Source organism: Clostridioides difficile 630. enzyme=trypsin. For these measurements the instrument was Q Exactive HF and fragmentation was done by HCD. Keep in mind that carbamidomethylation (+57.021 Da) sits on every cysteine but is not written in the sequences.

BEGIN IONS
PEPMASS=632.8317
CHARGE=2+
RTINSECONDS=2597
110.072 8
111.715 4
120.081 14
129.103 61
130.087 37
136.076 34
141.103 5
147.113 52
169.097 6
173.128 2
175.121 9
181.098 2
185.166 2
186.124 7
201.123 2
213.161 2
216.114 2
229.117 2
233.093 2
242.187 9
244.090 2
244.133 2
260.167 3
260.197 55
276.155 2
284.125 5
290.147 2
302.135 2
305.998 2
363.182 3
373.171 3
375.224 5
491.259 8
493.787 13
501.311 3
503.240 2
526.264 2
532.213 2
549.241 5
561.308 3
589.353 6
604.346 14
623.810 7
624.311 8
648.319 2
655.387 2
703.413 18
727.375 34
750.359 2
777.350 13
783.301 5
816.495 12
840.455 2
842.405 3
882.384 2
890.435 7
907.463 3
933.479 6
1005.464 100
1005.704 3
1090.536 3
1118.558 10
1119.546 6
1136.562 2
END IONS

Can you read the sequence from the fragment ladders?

The neutral mass is 1263.649 Da for the 2+ precursor at m/z 632.8317.

We read the y series from the C-terminus, starting from water plus a proton (19.018):
y1 147.113: +128.095 = K
y2 260.197: +113.084 = L/I
y3 375.224: +115.027 = D
Gap from the last y ion to MH+: 889.43 = unidentified residues

From the N-terminus, the b series, with one proton (1.007) as its origin:
b? 549.241: +548.234 = unidentified residues
b? 648.319: +99.078 = V
b? 777.350: +129.031 = E
b? 890.435: +113.085 = L/I
b? 1005.464: +115.029 = D
b? 1118.558: +113.094 = L/I
MH+ - H2O - last b ion: 128.09 = K

Putting the steps together: <548.234>VELDLK. This is not a full sequence. Each L may be isoleucine.

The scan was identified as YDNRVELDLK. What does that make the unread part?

Gap 548.234 -> YDNR (548.234)
Peptide mass: 1263.646 Da (calculated).

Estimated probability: 0.98
Ions assigned: 129.103 (y1-18), 130.087 (y1-17), 136.076 (imm. Y), 147.113 (y1), 201.123 (int. VE-28), 229.117 (int. VE), 242.187 (y2-18), 260.197 (y2), 375.224 (y3), 493.787 (y8^2), 503.240 (b8^2), 532.213 (b4-17), 549.241 (b4), 624.311 (precursor-17^2), 648.319 (b5), 777.350 (b6), 890.435 (b7), 1005.464 (b8), 1118.558 (b9)